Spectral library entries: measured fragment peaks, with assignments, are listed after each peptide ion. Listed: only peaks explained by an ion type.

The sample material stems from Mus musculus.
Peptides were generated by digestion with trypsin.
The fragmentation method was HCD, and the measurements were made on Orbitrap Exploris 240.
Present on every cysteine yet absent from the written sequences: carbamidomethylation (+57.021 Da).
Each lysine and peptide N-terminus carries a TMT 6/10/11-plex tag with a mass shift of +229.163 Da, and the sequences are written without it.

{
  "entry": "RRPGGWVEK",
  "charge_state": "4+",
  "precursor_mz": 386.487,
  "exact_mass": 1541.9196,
  "mass_to_charge": [939.547,753.469,736.441,604.385,584.332,519.811,505.318,487.307,470.277,461.764,389.890,382.236,381.984,377.237,376.275,368.724,359.249,348.727,346.877,313.854,271.690,263.176,251.827,244.157,230.170,159.091],
  "I": [24,27,21,86,30,99,999,350,561,216,55,31,49,378,847,125,23,23,33,229,30,26,138,127,221,162],
  "label": ["b6","b5","b5-NH3","y3","b8²⁺","b7²⁺","y2","y2-H2O","b6²⁺","b6-NH3²⁺","b8³⁺","p-H2O⁴⁺ 13C","p-H2O⁴⁺","b5²⁺","y1","b5-NH3²⁺","y1-NH3","b4²⁺","b7³⁺","b6³⁺","b2²⁺","b2-NH3²⁺","b5³⁺","y2-H2O²⁺","intact tag","Imm-W"]
}
Certainty: firm, 99%